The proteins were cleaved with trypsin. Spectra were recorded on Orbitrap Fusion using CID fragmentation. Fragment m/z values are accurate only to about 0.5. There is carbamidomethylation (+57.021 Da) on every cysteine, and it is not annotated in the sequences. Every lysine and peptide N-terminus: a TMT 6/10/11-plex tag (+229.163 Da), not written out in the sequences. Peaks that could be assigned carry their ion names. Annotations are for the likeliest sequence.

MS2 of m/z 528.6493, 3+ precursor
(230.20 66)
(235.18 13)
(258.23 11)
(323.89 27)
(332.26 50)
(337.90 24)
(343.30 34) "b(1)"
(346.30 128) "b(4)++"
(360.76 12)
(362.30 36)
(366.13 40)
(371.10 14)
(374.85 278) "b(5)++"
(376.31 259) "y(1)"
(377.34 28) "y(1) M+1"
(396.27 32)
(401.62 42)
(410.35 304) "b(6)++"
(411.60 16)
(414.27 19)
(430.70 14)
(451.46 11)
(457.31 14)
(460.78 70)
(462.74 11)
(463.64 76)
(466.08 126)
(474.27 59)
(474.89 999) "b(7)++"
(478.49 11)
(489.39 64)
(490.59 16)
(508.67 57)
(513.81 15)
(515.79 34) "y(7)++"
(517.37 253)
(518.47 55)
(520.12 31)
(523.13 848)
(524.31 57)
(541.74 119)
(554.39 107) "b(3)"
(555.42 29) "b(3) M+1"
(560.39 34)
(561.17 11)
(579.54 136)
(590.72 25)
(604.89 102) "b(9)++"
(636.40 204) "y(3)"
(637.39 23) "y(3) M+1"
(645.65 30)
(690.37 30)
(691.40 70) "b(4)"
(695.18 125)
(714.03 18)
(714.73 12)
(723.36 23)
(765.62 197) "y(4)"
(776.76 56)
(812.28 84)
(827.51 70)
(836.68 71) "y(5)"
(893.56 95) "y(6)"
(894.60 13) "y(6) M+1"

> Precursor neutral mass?
The neutral mass is 1582.926 Da, from (m/z − 1.00728) × 3.

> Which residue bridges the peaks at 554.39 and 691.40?
Peak-to-peak difference 137.01; matches histidine (H), residue mass 137.06.

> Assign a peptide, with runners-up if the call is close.
LPNHGAEIFK, probability 0.99